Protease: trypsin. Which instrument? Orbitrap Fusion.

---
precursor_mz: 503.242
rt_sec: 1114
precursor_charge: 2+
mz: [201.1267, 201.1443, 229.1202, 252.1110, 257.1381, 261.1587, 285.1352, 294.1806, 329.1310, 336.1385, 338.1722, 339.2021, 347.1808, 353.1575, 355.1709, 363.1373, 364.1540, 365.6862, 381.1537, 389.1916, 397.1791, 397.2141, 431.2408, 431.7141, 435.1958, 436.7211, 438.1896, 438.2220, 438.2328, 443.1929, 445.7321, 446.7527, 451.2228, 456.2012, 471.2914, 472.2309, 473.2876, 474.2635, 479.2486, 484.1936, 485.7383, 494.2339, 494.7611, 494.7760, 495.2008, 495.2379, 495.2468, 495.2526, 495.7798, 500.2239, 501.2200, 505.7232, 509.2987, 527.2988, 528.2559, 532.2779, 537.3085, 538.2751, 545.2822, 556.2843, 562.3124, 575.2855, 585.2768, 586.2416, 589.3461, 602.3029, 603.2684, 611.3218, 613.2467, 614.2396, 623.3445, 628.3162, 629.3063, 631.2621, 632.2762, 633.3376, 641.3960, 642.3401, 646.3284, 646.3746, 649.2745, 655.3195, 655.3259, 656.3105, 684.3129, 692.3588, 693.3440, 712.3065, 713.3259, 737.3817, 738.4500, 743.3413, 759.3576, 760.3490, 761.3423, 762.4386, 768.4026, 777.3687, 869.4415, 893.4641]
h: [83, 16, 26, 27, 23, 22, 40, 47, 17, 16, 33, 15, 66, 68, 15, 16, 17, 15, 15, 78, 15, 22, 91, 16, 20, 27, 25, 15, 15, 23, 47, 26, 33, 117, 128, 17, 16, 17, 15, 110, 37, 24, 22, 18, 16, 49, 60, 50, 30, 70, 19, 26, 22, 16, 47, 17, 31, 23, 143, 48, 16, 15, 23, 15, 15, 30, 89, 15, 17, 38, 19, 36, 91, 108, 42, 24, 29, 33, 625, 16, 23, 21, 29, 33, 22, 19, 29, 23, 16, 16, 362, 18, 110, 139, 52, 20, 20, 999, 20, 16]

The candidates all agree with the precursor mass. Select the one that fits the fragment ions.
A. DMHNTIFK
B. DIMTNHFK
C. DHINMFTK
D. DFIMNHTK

The answer is B, DIMTNHFK. Matched b and y ions: 3 for A, 9 for B, 1 for C and 1 for D.

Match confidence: 99%
Marked peaks: 777.3687 [y6]; 646.3284 [y5]; 545.2822 [y4]; 760.3490 [y6-NH3]; 759.3576 [y6-H2O]; 484.1936 [internal MTNH]; 629.3063 [y5-NH3]; 431.2408 [y3]; 201.1267 [a2]; 389.1916 [y6++]; 500.2239 [internal TNHF]; 353.1575 [internal TNH]; 294.1806 [y2]; 445.7321 [y7++]; 528.2559 [y4-NH3]; 285.1352 [internal HF]; 628.3162 [y5-H2O]; 252.1110 [internal NH]; 436.7211 [y7-H2O++]; 229.1202 [b2]; 494.2339 [precursor-H2O++]; 443.1929 [b4-H2O]; 712.3065 [b6]; 257.1381 [internal HF-CO]; 684.3129 [a6]